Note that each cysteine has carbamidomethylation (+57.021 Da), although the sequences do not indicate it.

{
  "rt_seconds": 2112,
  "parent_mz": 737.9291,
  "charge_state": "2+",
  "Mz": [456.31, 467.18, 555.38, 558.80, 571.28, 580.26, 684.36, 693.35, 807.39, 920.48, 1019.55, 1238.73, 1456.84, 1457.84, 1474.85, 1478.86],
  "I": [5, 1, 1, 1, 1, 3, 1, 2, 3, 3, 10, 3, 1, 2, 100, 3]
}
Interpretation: HVDDIINIVPVIK
ID confidence: 99%
Modified residues: none; Chemical formula: C68H115N17O19; Share of listed intensity explained: 94%; Bonds covered: 8 of 12; Protein's organism: Periconia digitata; Precursor neutral mass: 1473.844 Da; Peptide ends: one end was not made by the enzyme
Identified fragments:
y4: 456.31
y5: 555.38
y11: 1238.73
b4: 467.18
b5: 580.26
b6: 693.35
b7: 807.39
b8: 920.48
b9: 1019.55
b10²⁺: 558.80
parent: 1474.85

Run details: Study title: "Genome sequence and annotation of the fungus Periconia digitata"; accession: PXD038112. The sample was prepared from Periconia digitata. Sample conditions: strain: Y3 (CNCM I-4278); material: mycelium. Proteins were subjected to digestion with trypsin. Instrument | timsTOF Pro.